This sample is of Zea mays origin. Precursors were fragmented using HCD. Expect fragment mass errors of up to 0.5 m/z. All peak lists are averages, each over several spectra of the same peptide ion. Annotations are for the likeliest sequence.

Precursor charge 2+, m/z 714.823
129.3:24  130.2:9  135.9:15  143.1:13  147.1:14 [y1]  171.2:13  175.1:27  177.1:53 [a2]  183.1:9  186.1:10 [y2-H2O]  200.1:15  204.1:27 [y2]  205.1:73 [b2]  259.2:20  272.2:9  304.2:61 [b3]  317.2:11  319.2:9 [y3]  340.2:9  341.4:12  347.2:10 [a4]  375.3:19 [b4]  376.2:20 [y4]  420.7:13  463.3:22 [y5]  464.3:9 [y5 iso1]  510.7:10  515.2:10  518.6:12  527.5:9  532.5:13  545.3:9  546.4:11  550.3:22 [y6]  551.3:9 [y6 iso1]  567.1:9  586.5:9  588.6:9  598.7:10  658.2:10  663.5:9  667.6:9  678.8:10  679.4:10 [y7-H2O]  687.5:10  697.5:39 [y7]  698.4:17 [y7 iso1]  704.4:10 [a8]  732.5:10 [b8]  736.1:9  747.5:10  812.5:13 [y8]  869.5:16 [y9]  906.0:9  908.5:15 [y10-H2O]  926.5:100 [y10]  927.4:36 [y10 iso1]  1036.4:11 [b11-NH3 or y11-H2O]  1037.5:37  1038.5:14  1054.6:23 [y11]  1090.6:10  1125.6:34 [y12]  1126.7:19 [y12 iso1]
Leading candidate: GFVAQGGDFSSGDGK (near certain)
Modified residues: none
Calculated monoisotopic mass: 1427.6317 Da
Backbone bonds with an ion: 13 of 14
Stretches of unproven order: G1-F2